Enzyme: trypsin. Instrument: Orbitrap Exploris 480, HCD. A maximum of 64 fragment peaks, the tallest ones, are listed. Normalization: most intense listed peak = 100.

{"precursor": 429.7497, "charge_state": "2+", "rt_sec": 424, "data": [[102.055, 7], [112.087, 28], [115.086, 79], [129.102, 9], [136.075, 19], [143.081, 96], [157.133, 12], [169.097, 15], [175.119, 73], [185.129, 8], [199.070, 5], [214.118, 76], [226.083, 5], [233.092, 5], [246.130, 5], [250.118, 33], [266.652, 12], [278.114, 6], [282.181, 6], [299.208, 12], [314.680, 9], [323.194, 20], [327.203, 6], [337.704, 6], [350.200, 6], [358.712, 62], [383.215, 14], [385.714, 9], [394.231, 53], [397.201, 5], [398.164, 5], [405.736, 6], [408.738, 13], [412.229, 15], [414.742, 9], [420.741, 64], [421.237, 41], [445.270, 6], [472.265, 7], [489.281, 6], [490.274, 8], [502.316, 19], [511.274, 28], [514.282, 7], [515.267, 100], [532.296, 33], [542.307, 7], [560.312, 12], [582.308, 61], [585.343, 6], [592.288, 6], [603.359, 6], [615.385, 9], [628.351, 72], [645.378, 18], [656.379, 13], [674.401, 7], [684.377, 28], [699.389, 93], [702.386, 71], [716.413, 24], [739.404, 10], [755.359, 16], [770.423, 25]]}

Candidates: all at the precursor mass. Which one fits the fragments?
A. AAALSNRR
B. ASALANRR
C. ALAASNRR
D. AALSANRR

A: AAALSNRR. Matches among the b and y ions: 13 for A, 4 for B, 8 for C and 7 for D.

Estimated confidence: 99%
Identified fragments: Imm-R-NH3 = 112.087, a(2) = 115.086, b(2) = 143.081, internal AL-CO = 157.133, y(1) = 175.119, internal AL = 185.129, b(3) = 214.118, y(4)^2 = 266.652, a(4) = 299.208, y(5)-NH3^2 = 314.680, y(5)^2 = 323.194, b(4) = 327.203, y(6)-NH3^2 = 350.200, y(6)^2 = 358.712, y(7)-NH3^2 = 385.714, y(7)^2 = 394.231, precursor-H2O^2 = 420.741, precursor-NH3^2 = 421.237, y(3) = 445.270, y(4)-H2O = 514.282, y(4)-NH3 = 515.267, y(4) = 532.296, y(5)-NH3 = 628.351, y(5) = 645.378, a(7) = 656.379, b(7) = 684.377, y(6)-NH3 = 699.389, y(6) = 716.413, y(7)-NH3 = 770.423